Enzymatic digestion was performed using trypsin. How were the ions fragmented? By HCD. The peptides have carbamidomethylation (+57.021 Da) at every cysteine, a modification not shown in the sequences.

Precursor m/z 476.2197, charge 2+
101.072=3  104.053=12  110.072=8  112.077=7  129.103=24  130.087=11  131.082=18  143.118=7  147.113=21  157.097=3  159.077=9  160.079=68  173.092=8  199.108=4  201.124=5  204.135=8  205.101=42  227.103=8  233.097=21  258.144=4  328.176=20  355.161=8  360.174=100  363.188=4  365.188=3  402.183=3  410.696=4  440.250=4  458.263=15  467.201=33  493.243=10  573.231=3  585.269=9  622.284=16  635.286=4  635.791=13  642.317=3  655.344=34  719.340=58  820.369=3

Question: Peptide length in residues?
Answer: A total of 8 residues.

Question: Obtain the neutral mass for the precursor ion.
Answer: 950.425 Da, i.e. (m/z − 1.00728) × 2.

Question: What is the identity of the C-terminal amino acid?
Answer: The residue is lysine (K).

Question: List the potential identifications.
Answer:
1. MTPEQM(+15.99)AK	99%

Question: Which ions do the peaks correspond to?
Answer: 101.072 = imm Q, 104.053 = imm M, 129.103 = y1-18, 130.087 = y1-17, 147.113 = y1, 199.108 = int. TP, 201.124 = y2-17, 205.101 = a2, 227.103 = int. PE, 233.097 = b2, 328.176 = y6-64^2, 355.161 = int. PEQ, 360.174 = y6^2, 365.188 = y3, 402.183 = y7-17^2, 410.696 = y7^2, 493.243 = y4, 573.231 = int. PEQM(+15.99)A, 622.284 = y5, 655.344 = y6-64, 719.340 = y6

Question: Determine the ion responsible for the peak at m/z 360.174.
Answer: m/z: 360.174 | Ion: y6^2 | Description: the last 6 residues (PEQMAK), charge 2+

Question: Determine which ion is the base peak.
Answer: The peak at m/z 360.174 belongs to y6^2, i.e. the last 6 residues (PEQMAK), charge 2+.